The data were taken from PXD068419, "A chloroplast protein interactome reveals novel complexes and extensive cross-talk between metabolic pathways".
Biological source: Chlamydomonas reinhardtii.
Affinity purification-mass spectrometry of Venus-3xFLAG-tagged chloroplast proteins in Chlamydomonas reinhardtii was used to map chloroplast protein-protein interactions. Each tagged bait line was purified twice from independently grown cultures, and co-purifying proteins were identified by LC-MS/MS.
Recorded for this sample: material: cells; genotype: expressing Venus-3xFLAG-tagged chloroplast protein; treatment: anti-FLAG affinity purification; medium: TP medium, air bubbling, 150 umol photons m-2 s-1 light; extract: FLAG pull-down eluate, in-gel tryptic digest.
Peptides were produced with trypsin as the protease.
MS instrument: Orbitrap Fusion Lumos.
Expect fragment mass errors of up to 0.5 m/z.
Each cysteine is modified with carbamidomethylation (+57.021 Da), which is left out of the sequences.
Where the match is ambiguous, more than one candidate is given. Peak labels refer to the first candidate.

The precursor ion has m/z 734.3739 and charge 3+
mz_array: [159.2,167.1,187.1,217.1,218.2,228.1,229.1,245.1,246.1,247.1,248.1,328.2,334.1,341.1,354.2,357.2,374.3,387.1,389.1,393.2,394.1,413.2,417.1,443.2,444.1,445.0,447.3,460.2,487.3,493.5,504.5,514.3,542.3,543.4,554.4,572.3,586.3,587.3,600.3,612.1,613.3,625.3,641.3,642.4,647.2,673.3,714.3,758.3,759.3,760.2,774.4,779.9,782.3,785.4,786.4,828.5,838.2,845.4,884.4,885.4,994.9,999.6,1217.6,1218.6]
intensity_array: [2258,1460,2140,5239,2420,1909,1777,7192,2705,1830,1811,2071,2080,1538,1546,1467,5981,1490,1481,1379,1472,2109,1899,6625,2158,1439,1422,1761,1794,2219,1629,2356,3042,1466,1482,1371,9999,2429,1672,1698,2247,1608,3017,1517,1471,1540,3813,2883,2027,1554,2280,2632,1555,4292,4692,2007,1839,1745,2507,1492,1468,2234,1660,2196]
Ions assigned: 246.1: y2+ +AR, 374.3: y3+ +Q, 586.3: y5+ +PD, 714.3: y6+ +Q, 785.4: y7+ +A, 884.4: y8+ +V, 999.6: y9+ +D, 1217.6: y11+ +FA, 245.1: b2+ +ML, 572.3: b5+ +VPM, 786.4: b7+ +VD, 357.2: y3-NH3+, 554.4: b5-H2O+, 217.1: a2+, 413.2: a4+, 228.1: y2-H2O+ or b2-NH3+, 443.2: b8++ or y8++, 587.3: y5+ iso1, 885.4: y8+ iso1
Suggested sequence: MLVPMVDVVFADVAQPDQAR
Estimated confidence: 0.99
Next best: -
Formula: C97H157N25O29S2
Theoretical neutral mass: 2200.1020 Da
Precursor mass error: -1.0 ppm
Share of listed intensity explained: 45%
Source protein: rRNA 2'-O-methyltransferase fibrillarin (CHLRE_02g077300v5, A8IA86)
Species: Chlamydomonas reinhardtii
Residues whose order the peaks leave open: M1-L2, V3-M5, V6-D7, F10-A11, P16-D17, A19-R20